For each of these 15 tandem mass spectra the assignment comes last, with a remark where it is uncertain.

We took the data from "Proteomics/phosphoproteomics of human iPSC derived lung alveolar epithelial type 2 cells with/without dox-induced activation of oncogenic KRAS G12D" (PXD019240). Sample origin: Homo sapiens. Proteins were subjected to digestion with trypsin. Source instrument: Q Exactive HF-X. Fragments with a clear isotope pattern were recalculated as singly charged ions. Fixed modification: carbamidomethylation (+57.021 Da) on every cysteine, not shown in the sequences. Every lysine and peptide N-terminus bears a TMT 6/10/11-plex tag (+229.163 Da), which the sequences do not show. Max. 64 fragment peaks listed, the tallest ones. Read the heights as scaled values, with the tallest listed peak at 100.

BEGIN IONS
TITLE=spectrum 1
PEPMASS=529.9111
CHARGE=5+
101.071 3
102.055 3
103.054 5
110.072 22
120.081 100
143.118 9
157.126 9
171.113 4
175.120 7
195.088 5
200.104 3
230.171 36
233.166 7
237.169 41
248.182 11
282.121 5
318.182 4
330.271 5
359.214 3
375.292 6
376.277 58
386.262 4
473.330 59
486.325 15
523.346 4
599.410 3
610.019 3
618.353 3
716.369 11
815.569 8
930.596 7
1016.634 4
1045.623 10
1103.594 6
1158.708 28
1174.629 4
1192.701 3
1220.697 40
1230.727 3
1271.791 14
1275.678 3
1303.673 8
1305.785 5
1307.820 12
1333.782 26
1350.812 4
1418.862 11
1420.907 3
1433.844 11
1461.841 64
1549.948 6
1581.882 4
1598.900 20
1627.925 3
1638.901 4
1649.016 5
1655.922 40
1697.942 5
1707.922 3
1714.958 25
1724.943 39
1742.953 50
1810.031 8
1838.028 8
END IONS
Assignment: ELEDFKLQHGSILGFPK [99%]
Calculated mass: 2644.5197 Da; Explained intensity: 75%; Cleavages seen: 10 of 16
Labelled peaks:
101.071 imm. Q
102.055 imm. E
110.072 imm. H
120.081 imm. F
143.118 internal-LG-CO
171.113 internal-LG
195.088 internal-HG
230.171 cleaved tag
237.169 y2++
282.121 internal-HGS
318.182 internal-LGF
359.214 b1
376.277 y1
473.330 y2
599.410 internal-KLQ
716.369 b4
1192.701 a6
1220.697 b6
1305.785 a7
1333.782 b7
1433.844 a8
1461.841 b8
1581.882 b9-NH3
1598.900 b9
1627.925 a10
1638.901 b10-NH3
1655.922 b10
1714.958 a11
1724.943 b11-H2O
1742.953 b11
1838.028 b12-H2O

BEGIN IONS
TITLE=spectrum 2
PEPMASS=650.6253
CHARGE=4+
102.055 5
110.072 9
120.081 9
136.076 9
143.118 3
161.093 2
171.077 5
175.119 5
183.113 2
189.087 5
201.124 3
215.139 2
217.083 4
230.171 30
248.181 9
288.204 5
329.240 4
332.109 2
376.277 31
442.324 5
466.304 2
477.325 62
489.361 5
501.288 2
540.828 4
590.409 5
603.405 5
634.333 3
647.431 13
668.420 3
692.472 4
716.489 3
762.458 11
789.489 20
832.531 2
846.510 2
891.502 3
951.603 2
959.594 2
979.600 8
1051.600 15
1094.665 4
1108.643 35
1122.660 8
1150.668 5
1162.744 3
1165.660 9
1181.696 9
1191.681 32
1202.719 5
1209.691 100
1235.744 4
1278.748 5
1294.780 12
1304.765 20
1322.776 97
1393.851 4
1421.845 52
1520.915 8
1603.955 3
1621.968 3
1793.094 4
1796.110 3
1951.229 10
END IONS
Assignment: KSTGFETLVVTSEDGITK [99%]
Calculated mass: 2598.4725 Da; Explained intensity: 76%; Cleavages seen: 14 of 17; Protein: Enoyl-CoA delta isomerase 2 (ECI2, O75521)
Labelled peaks:
102.055 imm. E
120.081 imm. F
161.093 internal-ST-CO
171.077 internal-ST-H2O
183.113 internal-VT-H2O
189.087 internal-ST
201.124 internal-VT
215.139 internal-TL
217.083 internal-SE
230.171 cleaved tag
332.109 internal-SED
376.277 y1
477.325 y2
590.409 y3
647.431 y4
762.458 y5
832.531 b4
891.502 y6
951.603 a5
979.600 b5
1108.643 b6
1181.696 a7
1191.681 b7-H2O
1209.691 b7
1294.780 a8
1304.765 b8-H2O
1322.776 b8
1393.851 a9
1421.845 b9
1520.915 b10
1603.955 b11-H2O
1621.968 b11

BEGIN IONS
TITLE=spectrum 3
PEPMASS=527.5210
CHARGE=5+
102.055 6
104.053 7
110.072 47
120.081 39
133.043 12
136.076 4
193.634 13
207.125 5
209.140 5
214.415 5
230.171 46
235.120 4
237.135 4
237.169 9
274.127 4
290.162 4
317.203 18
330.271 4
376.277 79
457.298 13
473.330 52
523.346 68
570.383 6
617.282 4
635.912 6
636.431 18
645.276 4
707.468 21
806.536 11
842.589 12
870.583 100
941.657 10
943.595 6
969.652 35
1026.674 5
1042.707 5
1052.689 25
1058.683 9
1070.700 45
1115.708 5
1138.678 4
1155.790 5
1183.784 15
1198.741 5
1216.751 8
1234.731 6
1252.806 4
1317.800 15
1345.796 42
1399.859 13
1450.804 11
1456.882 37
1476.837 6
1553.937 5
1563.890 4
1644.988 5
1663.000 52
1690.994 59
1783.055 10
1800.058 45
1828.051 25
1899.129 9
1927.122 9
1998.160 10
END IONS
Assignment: SPVKVTLSEGPHHVALFK [99%]
Calculated mass: 2632.5673 Da; Explained intensity: 79%; Cleavages seen: 15 of 17; Protein: Dynamin-like GTPase OPA1, mitochondrial (OPA1, O60313)
Labelled peaks:
102.055 imm. E
110.072 imm. H
120.081 imm. F
207.125 internal-PH-CO
209.140 internal-HV-CO
230.171 cleaved tag
235.120 internal-PH
237.135 internal-HV
317.203 b1
376.277 y1
523.346 y2
635.912 b8++
636.431 y3
707.468 y4
806.536 y5
842.589 a4
870.583 b4
941.657 a5
943.595 y6
969.652 b5
1042.707 a6
1052.689 b6-H2O
1070.700 b6
1155.790 a7
1183.784 b7
1234.731 y9
1252.806 b8-H2O
1399.859 b9
1450.804 y11
1456.882 b10
1553.937 b11
1563.890 y12
1663.000 a12
1690.994 b12
1800.058 a13
1828.051 b13
1899.129 a14
1927.122 b14
1998.160 b15

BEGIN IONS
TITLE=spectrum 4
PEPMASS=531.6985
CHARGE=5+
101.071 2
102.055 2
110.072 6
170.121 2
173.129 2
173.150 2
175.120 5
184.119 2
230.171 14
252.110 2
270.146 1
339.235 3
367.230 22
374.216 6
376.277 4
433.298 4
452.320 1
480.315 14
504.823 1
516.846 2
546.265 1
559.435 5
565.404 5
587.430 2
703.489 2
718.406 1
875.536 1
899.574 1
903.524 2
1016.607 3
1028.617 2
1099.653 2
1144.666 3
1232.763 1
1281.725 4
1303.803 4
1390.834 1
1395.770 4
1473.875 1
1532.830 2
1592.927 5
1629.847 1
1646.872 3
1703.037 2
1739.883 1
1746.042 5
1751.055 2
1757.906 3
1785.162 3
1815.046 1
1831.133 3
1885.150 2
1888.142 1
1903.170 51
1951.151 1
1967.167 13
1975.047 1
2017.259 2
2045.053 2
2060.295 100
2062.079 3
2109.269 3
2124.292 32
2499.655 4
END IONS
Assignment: HLISSLQNHNHQLKGDAQR [99%]
Calculated mass: 2653.4567 Da; Explained intensity: 29%; Cleavages seen: 14 of 18; Protein: E3 ubiquitin-protein ligase BRE1B (RNF40, O75150)
Labelled peaks:
101.071 imm. Q
110.072 imm. H
175.120 y1
184.119 b1++
230.171 cleaved tag
339.235 a1
367.230 b1
374.216 y3
452.320 a2
480.315 b2
546.265 y5
565.404 a3
903.524 y6
1016.607 y7
1144.666 y8
1281.725 y9
1395.770 y10
1532.830 y11
1629.847 y12-NH3
1646.872 y12
1757.906 y13-NH3
1975.047 y15
2045.053 y16-NH3
2062.079 y16

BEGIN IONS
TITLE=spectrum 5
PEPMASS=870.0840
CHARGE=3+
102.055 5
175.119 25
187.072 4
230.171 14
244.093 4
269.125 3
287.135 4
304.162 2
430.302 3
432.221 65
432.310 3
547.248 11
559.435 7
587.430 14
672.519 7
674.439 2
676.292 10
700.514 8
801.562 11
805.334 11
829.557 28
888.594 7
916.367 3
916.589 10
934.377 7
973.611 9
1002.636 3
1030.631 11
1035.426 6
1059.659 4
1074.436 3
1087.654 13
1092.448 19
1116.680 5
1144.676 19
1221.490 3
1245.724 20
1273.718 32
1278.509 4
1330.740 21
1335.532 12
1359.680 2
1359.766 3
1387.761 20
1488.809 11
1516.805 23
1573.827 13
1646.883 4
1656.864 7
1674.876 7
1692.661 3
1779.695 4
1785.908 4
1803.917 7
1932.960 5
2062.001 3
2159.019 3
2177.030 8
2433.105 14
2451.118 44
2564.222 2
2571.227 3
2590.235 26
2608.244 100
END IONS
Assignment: KLESGGGGEGGEGTEEEDGAER [99%]
Calculated mass: 2607.2302 Da; Explained intensity: 87%; Cleavages seen: 20 of 21; Protein: Protein arginine N-methyltransferase 6 (PRMT6, Q96LA8)
Labelled peaks:
102.055 imm. E
175.119 y1
187.072 internal-GE
230.171 cleaved tag
244.093 internal-GGE
287.135 y2-NH3
304.162 y2
432.221 y4
547.248 y5
559.435 a1
587.430 b1
672.519 a2
676.292 y6
700.514 b2
801.562 a3
805.334 y7
829.557 b3
888.594 a4
916.367 y8-H2O
916.589 b4
934.377 y8
973.611 b5
1002.636 a6
1030.631 b6
1035.426 y9
1059.659 a7
1074.436 y10-H2O
1087.654 b7
1092.448 y10
1116.680 a8
1144.676 b8
1221.490 y11
1245.724 a9
1273.718 b9
1278.509 y12
1330.740 b10
1335.532 y13
1359.766 a11
1387.761 b11
1488.809 a12
1516.805 b12
1573.827 b13
1646.883 a14
1656.864 b14-H2O
1674.876 b14
1692.661 y18
1779.695 y19
1785.908 b15-H2O
1803.917 b15
1932.960 b16
2062.001 b17
2159.019 b18-H2O
2177.030 b18
2608.244 parent

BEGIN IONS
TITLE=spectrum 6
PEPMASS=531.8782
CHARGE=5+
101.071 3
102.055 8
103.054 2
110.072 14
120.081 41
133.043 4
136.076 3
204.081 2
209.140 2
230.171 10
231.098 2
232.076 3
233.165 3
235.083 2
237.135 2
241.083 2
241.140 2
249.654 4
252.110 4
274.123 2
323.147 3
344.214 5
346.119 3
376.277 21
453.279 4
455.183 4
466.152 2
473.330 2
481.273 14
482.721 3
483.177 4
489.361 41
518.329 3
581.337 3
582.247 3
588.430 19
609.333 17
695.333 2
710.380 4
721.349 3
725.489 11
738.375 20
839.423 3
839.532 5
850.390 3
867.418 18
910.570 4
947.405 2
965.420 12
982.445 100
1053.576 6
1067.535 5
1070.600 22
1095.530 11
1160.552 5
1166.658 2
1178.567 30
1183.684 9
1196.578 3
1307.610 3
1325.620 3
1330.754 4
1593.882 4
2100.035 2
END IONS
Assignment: NHQEEDLTEFLCANHVLK [99%]
Calculated mass: 2654.3528 Da; Explained intensity: 92%; Cleavages seen: 17 of 17; Protein: Protein canopy homolog 3 (CNPY3, Q9BT09)
Labelled peaks:
101.071 imm. Q
102.055 imm. E
110.072 imm. H
120.081 imm. F
133.043 imm. C(cam)
204.081 internal-CA-CO
209.140 internal-HV-CO
230.171 cleaved tag
231.098 internal-TE
232.076 internal-CA
237.135 internal-HV
241.140 b2++
252.110 internal-NH
274.123 internal-LC
323.147 internal-ANH
344.214 b1
346.119 internal-CAN
376.277 y1
453.279 a2
481.273 b2
482.721 b6-H2O++
483.177 internal-CANH
489.361 y2
581.337 a3
588.430 y3
609.333 b3
710.380 a4
721.349 b4-NH3
725.489 y4
738.375 b4
839.423 a5
839.532 y5
850.390 b5-NH3
867.418 b5
910.570 y6
965.420 b6-NH3
982.445 b6
1053.576 y7-NH3
1067.535 a7
1070.600 y7
1095.530 b7
1166.658 y8-NH3
1178.567 b8-H2O
1183.684 y8
1196.578 b8
1307.610 b9-H2O
1325.620 b9
1330.754 y9

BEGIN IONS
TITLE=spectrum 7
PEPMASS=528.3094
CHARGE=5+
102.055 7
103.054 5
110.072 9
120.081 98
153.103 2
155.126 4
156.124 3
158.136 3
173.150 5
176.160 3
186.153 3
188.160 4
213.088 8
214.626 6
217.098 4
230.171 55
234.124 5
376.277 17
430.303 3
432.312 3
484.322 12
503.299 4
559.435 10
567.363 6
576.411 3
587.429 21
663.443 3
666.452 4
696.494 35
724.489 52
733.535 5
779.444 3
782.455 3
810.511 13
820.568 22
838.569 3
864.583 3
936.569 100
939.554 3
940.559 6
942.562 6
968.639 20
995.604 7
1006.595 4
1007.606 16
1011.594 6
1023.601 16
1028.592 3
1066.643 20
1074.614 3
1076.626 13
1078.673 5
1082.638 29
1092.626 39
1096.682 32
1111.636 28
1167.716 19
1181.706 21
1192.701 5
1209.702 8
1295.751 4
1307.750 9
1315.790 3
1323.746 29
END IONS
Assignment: KHPDSSVNFAEFSKK [98%]
Calculated mass: 2636.5098 Da; Explained intensity: 70%; Cleavages seen: 12 of 14; Protein: High mobility group protein B2 (HMGB2, P26583)
Labelled peaks:
102.055 imm. E
110.072 imm. H
120.081 imm. F
213.088 internal-PD
230.171 cleaved tag
376.277 y1
484.322 y4++
503.299 b5-H2O++
559.435 a1
587.429 b1
696.494 a2
724.489 b2
733.535 y2
820.568 y3
936.569 b4
995.604 a5
1023.601 b5
1078.673 y5-H2O
1092.626 b6-H2O
1096.682 y5
1167.716 y6
1181.706 a7
1209.702 b7
1295.751 a8
1323.746 b8

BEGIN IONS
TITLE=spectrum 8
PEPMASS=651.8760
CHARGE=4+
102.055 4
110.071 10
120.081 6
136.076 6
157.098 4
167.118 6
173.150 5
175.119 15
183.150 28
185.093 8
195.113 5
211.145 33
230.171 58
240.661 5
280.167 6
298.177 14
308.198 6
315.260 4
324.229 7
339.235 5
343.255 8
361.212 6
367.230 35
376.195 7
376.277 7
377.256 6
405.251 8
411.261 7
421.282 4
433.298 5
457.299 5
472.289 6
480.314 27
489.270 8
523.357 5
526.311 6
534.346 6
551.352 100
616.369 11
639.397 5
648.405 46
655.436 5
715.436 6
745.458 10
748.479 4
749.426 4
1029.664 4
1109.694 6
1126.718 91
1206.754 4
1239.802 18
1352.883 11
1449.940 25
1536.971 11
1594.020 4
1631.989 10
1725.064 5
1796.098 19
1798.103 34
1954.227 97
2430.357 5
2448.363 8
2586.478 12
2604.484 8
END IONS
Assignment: no peptide assigned

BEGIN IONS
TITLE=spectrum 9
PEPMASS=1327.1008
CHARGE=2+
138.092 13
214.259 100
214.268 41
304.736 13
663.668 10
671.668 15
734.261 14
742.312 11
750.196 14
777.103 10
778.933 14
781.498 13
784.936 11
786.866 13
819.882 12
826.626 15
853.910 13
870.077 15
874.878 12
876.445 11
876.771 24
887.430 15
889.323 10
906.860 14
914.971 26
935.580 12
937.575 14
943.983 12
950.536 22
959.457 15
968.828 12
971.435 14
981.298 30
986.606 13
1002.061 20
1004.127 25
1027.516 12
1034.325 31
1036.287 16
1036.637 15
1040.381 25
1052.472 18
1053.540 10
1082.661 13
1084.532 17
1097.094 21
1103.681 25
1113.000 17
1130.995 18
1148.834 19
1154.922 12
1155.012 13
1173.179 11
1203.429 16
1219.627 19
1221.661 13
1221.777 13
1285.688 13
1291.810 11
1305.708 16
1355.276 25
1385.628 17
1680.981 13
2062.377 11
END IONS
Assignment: no confident match

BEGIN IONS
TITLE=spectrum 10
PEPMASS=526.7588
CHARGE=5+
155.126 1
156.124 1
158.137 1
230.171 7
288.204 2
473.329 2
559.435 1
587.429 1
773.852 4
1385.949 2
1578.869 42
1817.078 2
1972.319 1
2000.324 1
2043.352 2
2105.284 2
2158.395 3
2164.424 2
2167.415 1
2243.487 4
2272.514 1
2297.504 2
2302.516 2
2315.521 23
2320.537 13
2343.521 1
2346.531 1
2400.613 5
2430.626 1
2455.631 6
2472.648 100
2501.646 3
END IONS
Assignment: unknown

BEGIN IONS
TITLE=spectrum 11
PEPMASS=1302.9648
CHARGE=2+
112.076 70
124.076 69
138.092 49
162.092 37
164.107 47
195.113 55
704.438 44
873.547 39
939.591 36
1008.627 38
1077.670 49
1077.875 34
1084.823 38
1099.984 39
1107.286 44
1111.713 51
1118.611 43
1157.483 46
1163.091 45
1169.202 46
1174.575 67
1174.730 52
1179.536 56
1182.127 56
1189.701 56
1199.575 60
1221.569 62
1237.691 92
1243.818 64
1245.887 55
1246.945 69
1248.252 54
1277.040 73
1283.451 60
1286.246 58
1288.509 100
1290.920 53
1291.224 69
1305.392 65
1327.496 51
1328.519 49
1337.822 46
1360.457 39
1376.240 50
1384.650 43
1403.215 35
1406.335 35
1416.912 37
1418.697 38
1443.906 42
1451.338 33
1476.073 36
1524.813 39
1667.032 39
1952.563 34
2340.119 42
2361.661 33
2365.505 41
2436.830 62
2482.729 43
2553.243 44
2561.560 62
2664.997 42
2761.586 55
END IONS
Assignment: unidentified

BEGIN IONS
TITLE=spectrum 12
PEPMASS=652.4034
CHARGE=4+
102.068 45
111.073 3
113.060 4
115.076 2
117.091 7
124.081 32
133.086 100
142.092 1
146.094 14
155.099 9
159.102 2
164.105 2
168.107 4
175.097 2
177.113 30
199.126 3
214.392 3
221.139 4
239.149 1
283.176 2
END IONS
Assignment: no peptide assigned

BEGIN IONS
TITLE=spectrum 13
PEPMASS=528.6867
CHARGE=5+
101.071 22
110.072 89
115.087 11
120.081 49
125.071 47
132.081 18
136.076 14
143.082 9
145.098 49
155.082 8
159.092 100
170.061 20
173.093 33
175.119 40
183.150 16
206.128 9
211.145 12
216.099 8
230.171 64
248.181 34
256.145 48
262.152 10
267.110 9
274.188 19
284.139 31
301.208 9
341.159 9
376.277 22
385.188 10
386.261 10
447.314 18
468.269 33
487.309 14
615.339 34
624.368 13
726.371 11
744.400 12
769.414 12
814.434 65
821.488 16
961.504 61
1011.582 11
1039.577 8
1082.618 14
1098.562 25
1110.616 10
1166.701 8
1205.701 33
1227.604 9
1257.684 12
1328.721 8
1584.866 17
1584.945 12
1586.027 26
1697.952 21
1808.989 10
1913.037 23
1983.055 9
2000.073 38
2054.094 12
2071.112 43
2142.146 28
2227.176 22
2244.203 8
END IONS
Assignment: unknown

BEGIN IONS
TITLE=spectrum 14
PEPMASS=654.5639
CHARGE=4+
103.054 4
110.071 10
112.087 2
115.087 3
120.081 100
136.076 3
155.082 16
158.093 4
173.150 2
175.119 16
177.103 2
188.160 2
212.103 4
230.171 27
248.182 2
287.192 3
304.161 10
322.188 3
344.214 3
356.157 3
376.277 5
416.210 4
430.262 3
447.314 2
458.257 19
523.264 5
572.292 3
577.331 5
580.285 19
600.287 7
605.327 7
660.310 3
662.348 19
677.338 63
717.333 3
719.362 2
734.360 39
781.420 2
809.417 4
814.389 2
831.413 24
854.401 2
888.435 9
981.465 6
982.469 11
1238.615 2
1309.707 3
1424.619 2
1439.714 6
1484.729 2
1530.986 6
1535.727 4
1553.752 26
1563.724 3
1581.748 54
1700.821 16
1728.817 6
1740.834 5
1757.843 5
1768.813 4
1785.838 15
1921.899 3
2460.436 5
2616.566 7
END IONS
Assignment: no confident match

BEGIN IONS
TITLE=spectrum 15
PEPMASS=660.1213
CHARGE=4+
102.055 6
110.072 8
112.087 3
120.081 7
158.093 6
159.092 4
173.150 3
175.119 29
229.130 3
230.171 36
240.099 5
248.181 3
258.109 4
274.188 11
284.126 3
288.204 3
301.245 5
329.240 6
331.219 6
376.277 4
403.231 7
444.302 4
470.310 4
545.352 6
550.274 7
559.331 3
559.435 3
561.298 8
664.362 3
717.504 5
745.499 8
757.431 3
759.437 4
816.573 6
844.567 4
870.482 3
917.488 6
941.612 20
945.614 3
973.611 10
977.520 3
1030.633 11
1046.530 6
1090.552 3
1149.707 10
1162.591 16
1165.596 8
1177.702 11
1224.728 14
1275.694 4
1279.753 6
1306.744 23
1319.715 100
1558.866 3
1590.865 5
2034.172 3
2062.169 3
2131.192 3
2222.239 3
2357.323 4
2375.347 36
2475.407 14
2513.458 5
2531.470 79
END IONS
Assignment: unidentified